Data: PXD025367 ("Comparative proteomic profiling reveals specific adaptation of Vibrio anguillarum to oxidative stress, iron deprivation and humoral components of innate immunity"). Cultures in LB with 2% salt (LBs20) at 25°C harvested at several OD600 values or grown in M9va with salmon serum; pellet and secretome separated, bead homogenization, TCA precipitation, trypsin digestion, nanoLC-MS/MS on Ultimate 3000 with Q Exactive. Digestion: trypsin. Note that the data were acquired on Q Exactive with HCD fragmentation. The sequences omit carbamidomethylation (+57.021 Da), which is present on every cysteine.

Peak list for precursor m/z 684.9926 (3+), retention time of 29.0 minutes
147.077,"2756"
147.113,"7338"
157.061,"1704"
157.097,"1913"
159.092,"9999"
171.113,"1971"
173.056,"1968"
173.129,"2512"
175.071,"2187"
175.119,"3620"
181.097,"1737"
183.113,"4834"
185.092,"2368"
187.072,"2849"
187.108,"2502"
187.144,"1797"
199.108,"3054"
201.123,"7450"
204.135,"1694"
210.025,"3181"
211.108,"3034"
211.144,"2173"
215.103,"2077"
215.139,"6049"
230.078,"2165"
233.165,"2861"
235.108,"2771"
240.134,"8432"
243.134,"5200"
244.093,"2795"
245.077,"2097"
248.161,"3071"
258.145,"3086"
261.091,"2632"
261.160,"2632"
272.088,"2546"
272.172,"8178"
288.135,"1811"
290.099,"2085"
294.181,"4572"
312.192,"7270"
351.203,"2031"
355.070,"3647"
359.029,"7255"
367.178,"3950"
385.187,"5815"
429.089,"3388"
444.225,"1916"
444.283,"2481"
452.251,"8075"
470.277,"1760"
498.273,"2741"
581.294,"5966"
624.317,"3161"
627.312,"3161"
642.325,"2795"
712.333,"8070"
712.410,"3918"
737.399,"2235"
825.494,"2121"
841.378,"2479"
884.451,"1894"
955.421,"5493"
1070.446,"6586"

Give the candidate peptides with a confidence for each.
{"EKPTWIEVDGGQ(deam)MEGTFK": "98%"}

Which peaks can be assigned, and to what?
[(147.113, "y1"), (159.092, "immonium W"), (230.078, "int DGG"), (240.134, "b2-H2O"), (244.093, "int GGQ(deam)"), (258.145, "b2"), (294.181, "y2"), (367.178, "int PTW-H2O"), (385.187, "int PTW"), (452.251, "y4"), (498.273, "int PTWI"), (581.294, "y5"), (624.317, "b5-H2O"), (627.312, "int PTWIE"), (642.325, "b5"), (712.333, "y6"), (737.399, "b6-H2O"), (841.378, "y7"), (884.451, "b7"), (955.421, "y9"), (1070.446, "y10")]

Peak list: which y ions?
y1, y2, y4, y5, y6, y7, y9 and y10.

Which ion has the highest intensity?
The ion immonium W gives the peak at m/z 159.092; it corresponds to the immonium ion of tryptophan.